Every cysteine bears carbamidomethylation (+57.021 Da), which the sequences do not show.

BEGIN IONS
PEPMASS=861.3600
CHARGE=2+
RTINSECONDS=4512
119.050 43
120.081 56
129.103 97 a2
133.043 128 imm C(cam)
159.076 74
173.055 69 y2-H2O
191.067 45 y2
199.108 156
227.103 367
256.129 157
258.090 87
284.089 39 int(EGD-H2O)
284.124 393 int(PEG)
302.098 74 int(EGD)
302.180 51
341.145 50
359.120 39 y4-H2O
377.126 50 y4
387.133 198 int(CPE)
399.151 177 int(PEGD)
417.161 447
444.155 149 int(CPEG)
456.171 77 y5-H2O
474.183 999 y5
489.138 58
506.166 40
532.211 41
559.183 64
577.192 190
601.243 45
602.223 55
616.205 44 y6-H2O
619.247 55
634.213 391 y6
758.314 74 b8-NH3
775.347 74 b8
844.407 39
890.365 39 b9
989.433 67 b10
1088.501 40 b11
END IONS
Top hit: GVSGSCNIDVVCPEGDG, probability 0.90
Modified residues: only the fixed ones
Mass error: +1.3 ppm
Matched intensity: 61%
Bond coverage: 7 of 16
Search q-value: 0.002
Taxon: Achromobacter lyticus
Precursor neutral mass: 1720.705 Da
Stretches of unproven order: G1-I8, E14-G15, D16-G17

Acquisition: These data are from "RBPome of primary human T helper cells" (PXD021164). Material from Homo sapiens was analysed. Conditions of this sample: material: CD4+ T helper cells (TH0 culture); treatment: UV crosslinking; extract: oligo-dT RNA interactome capture eluate, RNase treated. The protease here was trypsin. Measured on Q Exactive HF (HCD).